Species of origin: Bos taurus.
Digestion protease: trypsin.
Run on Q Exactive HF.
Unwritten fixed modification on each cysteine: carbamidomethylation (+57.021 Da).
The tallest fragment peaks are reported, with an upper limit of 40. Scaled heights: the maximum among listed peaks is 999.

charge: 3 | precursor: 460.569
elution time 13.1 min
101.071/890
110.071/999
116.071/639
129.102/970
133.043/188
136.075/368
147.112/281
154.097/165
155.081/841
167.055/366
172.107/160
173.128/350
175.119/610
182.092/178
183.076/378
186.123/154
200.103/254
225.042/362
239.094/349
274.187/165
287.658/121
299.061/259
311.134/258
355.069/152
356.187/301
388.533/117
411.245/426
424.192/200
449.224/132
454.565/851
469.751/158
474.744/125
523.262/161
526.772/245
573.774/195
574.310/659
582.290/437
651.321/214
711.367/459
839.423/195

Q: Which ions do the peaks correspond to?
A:
175.119	y1 +R
274.187	y2 +V
411.245	y3 +H
574.310	y4 +Y
287.658	y4++
711.367	y5 +H
356.187	y5++
839.423	y6 +Q
469.751	y7++ +V
526.772	y8++ +N
200.103	b2 +QA
582.290	y9-NH3++
182.092	b2-H2O
183.076	b2-NH3
311.134	b3-NH3
424.192	b4-H2O
523.262	b5-H2O
651.321	b6-H2O
101.071	a1
172.107	a2
454.565	parent-H2O+++
110.071	immonium H
136.075	immonium Y

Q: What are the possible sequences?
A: QAQNVQHYHVR
Est. probability: 99%

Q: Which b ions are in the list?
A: b2.

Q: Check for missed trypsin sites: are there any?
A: The peptide contains none.

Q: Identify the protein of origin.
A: Peptidoglycan-recognition protein (PGLYRP1, H2CNR1), residues 70 to 80.